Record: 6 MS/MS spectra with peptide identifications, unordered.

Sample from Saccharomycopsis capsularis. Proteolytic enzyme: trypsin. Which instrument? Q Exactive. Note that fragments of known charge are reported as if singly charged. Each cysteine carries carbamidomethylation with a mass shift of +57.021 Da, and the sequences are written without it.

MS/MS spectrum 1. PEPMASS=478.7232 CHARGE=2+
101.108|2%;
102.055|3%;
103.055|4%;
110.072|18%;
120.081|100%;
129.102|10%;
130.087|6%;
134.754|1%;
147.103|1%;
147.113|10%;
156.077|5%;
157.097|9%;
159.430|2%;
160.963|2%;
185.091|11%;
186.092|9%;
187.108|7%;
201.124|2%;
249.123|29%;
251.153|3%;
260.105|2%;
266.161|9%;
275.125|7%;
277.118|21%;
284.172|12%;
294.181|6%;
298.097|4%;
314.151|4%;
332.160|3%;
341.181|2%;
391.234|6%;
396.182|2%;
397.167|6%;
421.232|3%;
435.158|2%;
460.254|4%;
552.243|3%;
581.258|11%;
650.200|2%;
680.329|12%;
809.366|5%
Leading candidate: FEVCHHK
Chance of being right: 99%
Close rivals: none in contention
Explained intensity: 76%
Labelled peaks:
- 147.113: y1
- 284.172: y2
- 421.232: y3
- 581.258: y4
- 680.329: y5
- 809.366: y6
- 277.118: b2
- 129.102: y1-H2O
- 130.087: y1-NH3
- 266.161: y2-H2O
- 396.182: y6-H2O 2+
- 249.123: a2
- 260.105: VC internal
- 275.125: HH internal
- 298.097: CH internal
- 397.167: VCH internal
- 435.158: CHH internal
- 101.108: imm(K)
- 102.055: imm(E)
- 110.072: imm(H)
- 120.081: imm(F)

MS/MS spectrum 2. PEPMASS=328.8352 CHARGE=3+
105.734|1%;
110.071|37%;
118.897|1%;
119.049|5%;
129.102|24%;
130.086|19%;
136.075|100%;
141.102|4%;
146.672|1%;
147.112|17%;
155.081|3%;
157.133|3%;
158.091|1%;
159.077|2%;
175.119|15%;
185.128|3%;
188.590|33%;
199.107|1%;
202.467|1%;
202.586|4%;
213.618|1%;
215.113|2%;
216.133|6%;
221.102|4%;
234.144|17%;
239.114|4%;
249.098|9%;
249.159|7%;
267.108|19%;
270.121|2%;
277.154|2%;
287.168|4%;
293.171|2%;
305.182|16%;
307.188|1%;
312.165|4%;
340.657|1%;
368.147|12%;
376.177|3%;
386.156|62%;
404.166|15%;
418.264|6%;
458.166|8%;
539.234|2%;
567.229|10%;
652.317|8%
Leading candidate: HEHYLASK
Chance of being right: 99%
Close rivals: none in contention
Explained intensity: 78%
Labelled peaks:
- 147.112: y1
- 234.144: y2
- 305.182: y3
- 418.264: y4
- 267.108: b2
- 404.166: b3
- 202.586: b3 2+
- 567.229: b4
- 340.657: b5 2+
- 376.177: b6 2+
- 129.102: y1-H2O
- 130.086: y1-NH3
- 216.133: y2-H2O
- 287.168: y3-H2O
- 249.098: b2-H2O
- 386.156: b3-H2O
- 239.114: a2
- 539.234: a4
- 157.133: LA-CO internal
- 159.077: AS internal
- 185.128: LA internal
- 249.159: YL-CO internal
- 277.154: YL internal
- 110.071: imm(H)
- 136.075: imm(Y)

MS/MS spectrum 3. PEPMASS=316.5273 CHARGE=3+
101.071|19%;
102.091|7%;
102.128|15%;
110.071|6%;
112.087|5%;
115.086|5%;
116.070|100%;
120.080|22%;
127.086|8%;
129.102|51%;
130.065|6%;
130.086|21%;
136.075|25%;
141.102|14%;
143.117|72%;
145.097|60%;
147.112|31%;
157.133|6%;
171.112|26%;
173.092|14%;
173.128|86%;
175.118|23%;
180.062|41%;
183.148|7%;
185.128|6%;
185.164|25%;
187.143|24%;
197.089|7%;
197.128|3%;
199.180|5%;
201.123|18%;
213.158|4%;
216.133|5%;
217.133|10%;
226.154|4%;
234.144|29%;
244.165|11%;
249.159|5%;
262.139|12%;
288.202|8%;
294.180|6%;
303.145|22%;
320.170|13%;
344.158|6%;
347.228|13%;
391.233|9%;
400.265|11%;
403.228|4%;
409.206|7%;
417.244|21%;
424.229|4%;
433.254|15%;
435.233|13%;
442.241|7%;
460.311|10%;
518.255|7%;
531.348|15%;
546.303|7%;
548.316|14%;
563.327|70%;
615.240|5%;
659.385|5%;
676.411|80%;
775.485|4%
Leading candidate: TAVLYRPK
Chance of being right: 99%
Close rivals: none in contention
Explained intensity: 34%
Labelled peaks:
- 147.112: y1
- 244.165: y2
- 400.265: y3
- 563.327: y4
- 676.411: y5
- 775.485: y6
- 173.092: b2
- 129.102: y1-H2O
- 130.086: y1-NH3
- 226.154: y2-H2O
- 546.303: y4-NH3
- 659.385: y5-NH3
- 145.097: a2
- 433.254: LYR internal
- 112.087: imm(R-NH3)
- 136.075: imm(Y)

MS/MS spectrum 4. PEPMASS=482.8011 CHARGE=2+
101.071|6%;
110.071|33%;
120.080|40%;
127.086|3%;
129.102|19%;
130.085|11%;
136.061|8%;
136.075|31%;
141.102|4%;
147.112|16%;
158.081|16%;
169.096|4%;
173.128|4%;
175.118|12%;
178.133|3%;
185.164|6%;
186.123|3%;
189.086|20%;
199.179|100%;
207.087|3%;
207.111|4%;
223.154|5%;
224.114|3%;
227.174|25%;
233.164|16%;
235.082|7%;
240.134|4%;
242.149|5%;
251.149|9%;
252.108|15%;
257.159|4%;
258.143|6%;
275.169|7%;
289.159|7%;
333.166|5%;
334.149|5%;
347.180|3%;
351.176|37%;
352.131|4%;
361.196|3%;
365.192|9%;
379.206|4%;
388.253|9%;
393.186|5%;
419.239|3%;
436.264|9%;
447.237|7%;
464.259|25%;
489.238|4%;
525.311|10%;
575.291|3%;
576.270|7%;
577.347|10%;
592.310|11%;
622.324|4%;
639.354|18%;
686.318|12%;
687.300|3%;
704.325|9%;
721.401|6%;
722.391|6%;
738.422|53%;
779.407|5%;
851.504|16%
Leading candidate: IIVNHLQK
Chance of being right: 99%
Close rivals: none in contention
Explained intensity: 61%
Labelled peaks:
- 147.112: y1
- 275.169: y2
- 388.253: y3
- 525.311: y4
- 639.354: y5
- 738.422: y6
- 851.504: y7
- 227.174: b2
- 577.347: b5
- 129.102: y1-H2O
- 130.085: y1-NH3
- 257.159: y2-H2O
- 258.143: y2-NH3
- 622.324: y5-NH3
- 721.401: y6-NH3
- 199.179: a2
- 223.154: HL-CO internal
- 224.114: NH-CO internal
- 242.149: LQ internal
- 251.149: HL internal
- 252.108: NH internal
- 351.176: VNH internal
- 365.192: NHL internal
- 379.206: HLQ internal
- 464.259: IVNH internal
- 101.071: imm(Q)
- 110.071: imm(H)

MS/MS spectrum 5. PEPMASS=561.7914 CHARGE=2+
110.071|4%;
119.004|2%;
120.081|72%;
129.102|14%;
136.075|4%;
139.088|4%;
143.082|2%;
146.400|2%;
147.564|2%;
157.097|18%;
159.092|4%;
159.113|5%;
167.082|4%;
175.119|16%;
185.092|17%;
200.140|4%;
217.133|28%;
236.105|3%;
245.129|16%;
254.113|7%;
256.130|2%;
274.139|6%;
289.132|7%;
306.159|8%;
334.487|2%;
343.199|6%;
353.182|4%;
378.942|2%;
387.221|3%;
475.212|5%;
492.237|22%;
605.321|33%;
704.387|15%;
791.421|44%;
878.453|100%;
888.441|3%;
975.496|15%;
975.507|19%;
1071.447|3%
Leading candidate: FPSSVIWMR
Chance of being right: 99%
Close rivals: none in contention
Explained intensity: 83%
Labelled peaks:
- 175.119: y1
- 306.159: y2
- 492.237: y3
- 605.321: y4
- 704.387: y5
- 791.421: y6
- 878.453: y7
- 975.507: y8
- 245.129: b2
- 289.132: y2-NH3
- 475.212: y3-NH3
- 217.133: a2
- 157.097: PS-CO internal
- 167.082: PS-H2O internal
- 185.092: PS internal
- 256.130: SSV-H2O internal
- 274.139: SSV internal
- 387.221: SSVI internal
- 120.081: imm(F)
- 159.092: imm(W)

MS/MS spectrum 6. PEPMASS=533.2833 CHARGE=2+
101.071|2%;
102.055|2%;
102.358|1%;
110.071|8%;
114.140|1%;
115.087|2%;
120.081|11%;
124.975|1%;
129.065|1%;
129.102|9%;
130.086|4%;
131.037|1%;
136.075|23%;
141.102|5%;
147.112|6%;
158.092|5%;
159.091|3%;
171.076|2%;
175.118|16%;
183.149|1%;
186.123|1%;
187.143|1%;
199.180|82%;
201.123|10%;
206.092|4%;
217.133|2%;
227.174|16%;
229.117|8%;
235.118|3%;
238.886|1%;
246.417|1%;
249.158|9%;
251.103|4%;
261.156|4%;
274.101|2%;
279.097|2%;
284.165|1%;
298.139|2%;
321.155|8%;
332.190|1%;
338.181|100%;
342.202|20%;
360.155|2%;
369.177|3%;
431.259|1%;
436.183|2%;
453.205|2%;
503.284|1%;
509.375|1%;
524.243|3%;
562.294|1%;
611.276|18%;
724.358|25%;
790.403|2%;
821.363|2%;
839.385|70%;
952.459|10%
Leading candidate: IIDLSADYR
Chance of being right: 99%
Close rivals: none in contention
Explained intensity: 79%
Labelled peaks:
- 175.118: y1
- 338.181: y2
- 453.205: y3
- 524.243: y4
- 611.276: y5
- 724.358: y6
- 839.385: y7
- 952.459: y8
- 227.174: b2
- 342.202: b3
- 158.092: y1-NH3
- 321.155: y2-NH3
- 436.183: y3-NH3
- 199.180: a2
- 201.123: LS internal
- 229.117: ID internal
- 251.103: DY-CO internal
- 274.101: SAD internal
- 279.097: DY internal
- 136.075: imm(Y)